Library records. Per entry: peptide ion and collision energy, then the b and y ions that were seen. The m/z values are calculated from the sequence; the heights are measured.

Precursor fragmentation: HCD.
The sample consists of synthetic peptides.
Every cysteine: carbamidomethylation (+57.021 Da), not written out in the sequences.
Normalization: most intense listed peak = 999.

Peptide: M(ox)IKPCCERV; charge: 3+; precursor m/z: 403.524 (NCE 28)
118.086 Th / 18 [y1]
274.187 Th / 113 [y2]
282.134 Th / 19 [y4^2]
362.149 Th / 25 [y5^2]
403.230 Th / 341 [y3]
410.676 Th / 642 [y6^2]
474.723 Th / 999 [y7^2]
531.265 Th / 54 [y8^2]
546.243 Th / 67 [b8^2]
563.261 Th / 450 [y4]
723.291 Th / 242 [y5]
820.344 Th / 754 [y6]

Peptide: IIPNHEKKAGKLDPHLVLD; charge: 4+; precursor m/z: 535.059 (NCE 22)
134.045 Th / 70 [y1]
227.175 Th / 160 [b2]
247.129 Th / 63 [y2]
346.197 Th / 5 [y3]
459.281 Th / 3 [y4]
482.281 Th / 11 [b13^3]
598.012 Th / 36 [b16^3]
605.336 Th / 5 [y16^3]
631.035 Th / 125 [b17^3]
637.686 Th / 999 [y17^3]
668.730 Th / 37 [b18^3]
675.381 Th / 23 [y18^3]
693.393 Th / 36 [y6]
722.917 Th / 11 [b13^2]

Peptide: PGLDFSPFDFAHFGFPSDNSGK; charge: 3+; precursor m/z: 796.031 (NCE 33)
147.113 Th / 96 [y1]
155.081 Th / 959 [b2]
204.134 Th / 222 [y2]
268.166 Th / 393 [b3]
291.166 Th / 218 [y3]
352.664 Th / 16 [y7^2]
383.193 Th / 968 [b4]
405.209 Th / 396 [y4]
520.236 Th / 138 [y5]
530.261 Th / 173 [b5]
596.773 Th / 197 [y11^2]
607.268 Th / 90 [y6]
617.293 Th / 168 [b6]
632.291 Th / 47 [y12^2]
666.306 Th / 171 [b12^2]
704.321 Th / 999 [y7]
705.826 Th / 92 [y13^2]
739.841 Th / 41 [b13^2]
763.339 Th / 66 [y14^2]
768.351 Th / 38 [b14^2]
836.873 Th / 46 [y15^2]
841.886 Th / 34 [b15^2]
851.389 Th / 155 [y8]
861.414 Th / 23 [b8]
885.400 Th / 634 [y16^2]
890.412 Th / 39 [b16^2]
908.411 Th / 620 [y9]
928.916 Th / 338 [y17^2]
976.441 Th / 168 [b9]
991.441 Th / 25 [b18^2]
1002.450 Th / 207 [y18^2]
1055.479 Th / 481 [y10]
1059.963 Th / 178 [y19^2]
1116.505 Th / 64 [y20^2]
1123.510 Th / 35 [b10]
1145.016 Th / 168 [y21^2]
1192.538 Th / 234 [y11]
1194.547 Th / 146 [b11]
1263.575 Th / 108 [y12]
1331.605 Th / 24 [b12]
1410.644 Th / 65 [y13]
1525.671 Th / 38 [y14]
1769.792 Th / 43 [y16]

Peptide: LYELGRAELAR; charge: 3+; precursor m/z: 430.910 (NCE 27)
175.119 Th / 46 [y1]
246.156 Th / 13 [y2]
277.155 Th / 68 [b2]
358.214 Th / 7 [y6^2]
359.240 Th / 10 [y3]
386.725 Th / 86 [y7^2]
402.224 Th / 24 [b7^2]
406.197 Th / 13 [b3]
443.267 Th / 214 [y8^2]
488.283 Th / 6 [y4]
507.788 Th / 999 [y9^2]
559.320 Th / 16 [y5]
589.320 Th / 645 [y10^2]

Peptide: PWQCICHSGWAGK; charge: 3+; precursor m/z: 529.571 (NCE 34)
147.113 Th / 779 [y1]
204.134 Th / 999 [y2]
275.171 Th / 569 [y3]
284.139 Th / 869 [b2]
371.685 Th / 210 [y7^2]
412.198 Th / 341 [b3]
451.701 Th / 203 [y8^2]
461.251 Th / 119 [y4]
491.705 Th / 43 [b7^2]
508.243 Th / 86 [y9^2]
518.272 Th / 452 [y5]
535.221 Th / 62 [b8^2]
563.732 Th / 81 [b9^2]
572.229 Th / 303 [b4]
588.258 Th / 484 [y10^2]
605.304 Th / 743 [y6]
652.287 Th / 304 [y11^2]
656.771 Th / 62 [b10^2]
685.313 Th / 109 [b5]
692.290 Th / 52 [b11^2]
742.363 Th / 459 [y7]
745.327 Th / 387 [y12^2]
845.343 Th / 61 [b6]
902.394 Th / 351 [y8]
1015.478 Th / 154 [y9]
1175.508 Th / 249 [y10]

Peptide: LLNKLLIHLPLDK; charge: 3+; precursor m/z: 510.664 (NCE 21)
147.113 Th / 259 [y1]
227.175 Th / 268 [b2]
361.713 Th / 349 [y6^2]
418.255 Th / 72 [y7^2]
472.277 Th / 360 [y4]
473.316 Th / 483 [b8^2]
529.858 Th / 365 [b9^2]
531.340 Th / 85 [y9^2]
585.361 Th / 501 [y5]
595.387 Th / 77 [y10^2]
652.408 Th / 999 [y11^2]
692.440 Th / 372 [b12^2]
695.481 Th / 71 [b6]
708.951 Th / 314 [y12^2]
722.420 Th / 234 [y6]
808.565 Th / 91 [b7]

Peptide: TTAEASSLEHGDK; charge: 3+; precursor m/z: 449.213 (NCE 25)
147.113 Th / 43 [y1]
203.103 Th / 321 [b2]
262.140 Th / 15 [y2]
274.140 Th / 12 [b3]
319.161 Th / 49 [y3]
349.677 Th / 13 [y6^2]
393.193 Th / 42 [y7^2]
403.182 Th / 19 [b4]
436.709 Th / 101 [y8^2]
456.220 Th / 86 [y4]
472.228 Th / 307 [y9^2]
536.749 Th / 272 [y10^2]
572.267 Th / 999 [y11^2]
585.263 Th / 93 [y5]
622.791 Th / 205 [y12^2]
698.347 Th / 46 [y6]
785.379 Th / 82 [y7]
872.411 Th / 154 [y8]
943.448 Th / 169 [y9]
1072.491 Th / 17 [y10]

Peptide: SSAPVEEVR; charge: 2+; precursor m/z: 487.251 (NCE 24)
175.071 Th / 54 [b2]
175.119 Th / 15 [y1]
246.108 Th / 36 [b3]
274.187 Th / 29 [y2]
316.174 Th / 6 [y5^2]
343.161 Th / 11 [b4]
364.701 Th / 999 [y6^2]
400.219 Th / 330 [y7^2]
403.230 Th / 23 [y3]
442.230 Th / 5 [b5]
443.735 Th / 4 [y8^2]
532.273 Th / 85 [y4]
571.272 Th / 1 [b6]
631.341 Th / 70 [y5]
700.315 Th / 1 [b7]
728.394 Th / 582 [y6]
799.431 Th / 102 [y7]
886.463 Th / 6 [y8]

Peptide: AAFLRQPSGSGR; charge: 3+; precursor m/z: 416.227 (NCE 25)
143.081 Th / 101 [b2]
175.119 Th / 6 [y1]
188.601 Th / 2 [y4^2]
232.140 Th / 4 [y2]
280.643 Th / 53 [y6^2]
290.150 Th / 26 [b3]
319.172 Th / 8 [y3]
344.200 Th / 6 [b6^2]
376.194 Th / 75 [y4]
392.727 Th / 2 [b7^2]
403.234 Th / 2 [b4]
422.723 Th / 168 [y8^2]
436.243 Th / 2 [b8^2]
463.226 Th / 43 [y5]
479.265 Th / 361 [y9^2]
552.799 Th / 999 [y10^2]
559.335 Th / 12 [b5]
560.279 Th / 62 [y6]
588.318 Th / 178 [y11^2]
687.394 Th / 29 [b6]
688.337 Th / 12 [y7]

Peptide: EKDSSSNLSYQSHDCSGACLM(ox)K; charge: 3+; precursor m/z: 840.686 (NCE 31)
147.113 Th / 455 [y1]
258.145 Th / 321 [b2]
294.148 Th / 592 [y2]
373.172 Th / 345 [b3]
567.263 Th / 310 [y4]
597.739 Th / 297 [y10^2]
641.255 Th / 281 [y11^2]
705.284 Th / 217 [y12^2]
830.332 Th / 863 [y14^2]
942.384 Th / 631 [y8]
943.895 Th / 362 [y16^2]
948.427 Th / 202 [b9]
977.398 Th / 368 [b18^2]
987.411 Th / 580 [y17^2]
1030.927 Th / 419 [y18^2]
1057.411 Th / 826 [y9]
1057.413 Th / 826 [b19^2]
1074.443 Th / 372 [y19^2]
1131.957 Th / 999 [y20^2]
1194.470 Th / 330 [y10]
1281.502 Th / 223 [y11]

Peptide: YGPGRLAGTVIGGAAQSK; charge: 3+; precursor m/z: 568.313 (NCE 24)
147.113 Th / 35 [y1]
221.092 Th / 29 [b2]
234.145 Th / 21 [y2]
309.664 Th / 19 [y7^2]
358.198 Th / 13 [b7^2]
362.203 Th / 15 [y3]
366.206 Th / 204 [y8^2]
386.709 Th / 7 [b8^2]
415.740 Th / 20 [y9^2]
433.241 Th / 31 [y4]
437.233 Th / 116 [b9^2]
486.767 Th / 353 [b10^2]
504.278 Th / 32 [y5]
531.267 Th / 14 [b5]
543.309 Th / 155 [b11^2]
561.299 Th / 257 [y6]
571.819 Th / 61 [b12^2]
618.321 Th / 999 [y7]
635.849 Th / 14 [b14^2]
644.352 Th / 13 [b6]
715.389 Th / 27 [b7]
731.405 Th / 375 [y8]
735.397 Th / 8 [b16^2]
741.923 Th / 95 [y16^2]
770.434 Th / 78 [y17^2]
772.410 Th / 31 [b8]
830.473 Th / 37 [y9]
873.458 Th / 124 [b9]
972.526 Th / 353 [b10]
988.542 Th / 14 [y11]
1085.610 Th / 15 [b11]

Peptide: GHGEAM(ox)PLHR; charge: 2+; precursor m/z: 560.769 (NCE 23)
175.119 Th / 136 [y1]
195.088 Th / 716 [b2]
381.152 Th / 117 [b4]
452.189 Th / 94 [b5]
463.729 Th / 107 [y8^2]
522.315 Th / 273 [y4]
532.259 Th / 170 [y9^2]
599.224 Th / 100 [b6]
669.350 Th / 118 [y5]
740.387 Th / 134 [y6]
869.430 Th / 95 [y7]
926.451 Th / 999 [y8]
946.420 Th / 93 [b9]